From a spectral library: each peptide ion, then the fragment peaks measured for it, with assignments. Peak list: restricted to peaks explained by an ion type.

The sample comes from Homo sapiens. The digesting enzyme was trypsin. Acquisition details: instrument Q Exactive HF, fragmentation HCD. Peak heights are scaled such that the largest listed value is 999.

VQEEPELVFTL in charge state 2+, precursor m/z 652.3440
101.071 40 Q immonium
102.055 58 E immonium
120.081 999 F immonium
132.102 215 y1
211.108 50 b2-NH3
215.139 89 y2-H2O
221.129 224 internal FT-CO
227.103 280 internal EP
228.134 246 b2
233.149 649 y2
243.134 74 internal EL
249.123 297 internal FT
258.108 65 internal QE
340.151 54 b3-NH3
340.187 339 internal PEL
362.208 78 y3-H2O
387.152 42 internal QEE
439.255 96 internal PELV
486.220 70 b4
586.325 40 internal PELVF
712.316 50 b6
825.393 77 b7
Assignment confidence: 99%